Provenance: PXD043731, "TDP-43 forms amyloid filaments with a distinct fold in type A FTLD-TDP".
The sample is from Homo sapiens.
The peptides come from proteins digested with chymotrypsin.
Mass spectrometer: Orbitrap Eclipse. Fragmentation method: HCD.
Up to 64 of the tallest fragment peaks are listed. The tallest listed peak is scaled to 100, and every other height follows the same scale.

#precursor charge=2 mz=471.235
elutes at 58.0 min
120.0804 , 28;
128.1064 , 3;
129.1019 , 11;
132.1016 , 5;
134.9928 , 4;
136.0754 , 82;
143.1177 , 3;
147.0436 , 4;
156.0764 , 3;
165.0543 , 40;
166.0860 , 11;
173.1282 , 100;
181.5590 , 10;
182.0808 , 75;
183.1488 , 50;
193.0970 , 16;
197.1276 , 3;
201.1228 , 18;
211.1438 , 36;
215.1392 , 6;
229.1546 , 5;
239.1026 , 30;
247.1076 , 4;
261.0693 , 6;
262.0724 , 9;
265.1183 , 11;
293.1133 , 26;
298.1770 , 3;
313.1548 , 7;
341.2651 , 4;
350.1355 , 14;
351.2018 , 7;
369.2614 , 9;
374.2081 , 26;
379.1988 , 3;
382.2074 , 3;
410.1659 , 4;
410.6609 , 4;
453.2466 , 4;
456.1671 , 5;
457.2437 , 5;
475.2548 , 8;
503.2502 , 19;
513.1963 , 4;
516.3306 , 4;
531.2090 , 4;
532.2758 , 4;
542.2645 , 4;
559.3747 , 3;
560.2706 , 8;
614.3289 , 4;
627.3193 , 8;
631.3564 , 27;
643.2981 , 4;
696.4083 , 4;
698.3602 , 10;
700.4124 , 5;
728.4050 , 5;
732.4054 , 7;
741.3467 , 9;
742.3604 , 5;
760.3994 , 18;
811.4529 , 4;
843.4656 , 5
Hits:
#1 TVPIYEGY (prob. 0.99)
Modifications: none
Chemical formula: C45H64N8O14
Share of listed intensity explained: 59%
Bond coverage: 5 of 7
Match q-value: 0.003
Peak assignments: y1 182.0808, y2 239.1026, y4 531.2090, y6 741.3467, b2 201.1228, b3 298.1770, y3-18 350.1355, y4-18 513.1963, a2 173.1282, internal-PI-28 183.1488, internal-VP 197.1276, internal-PI 211.1438, internal-YE-28 265.1183, internal-YE 293.1133, internal-PIY 374.2081, internal-PIYE 503.2502, internal-PIYEG 560.2706, imm(Y) 136.0754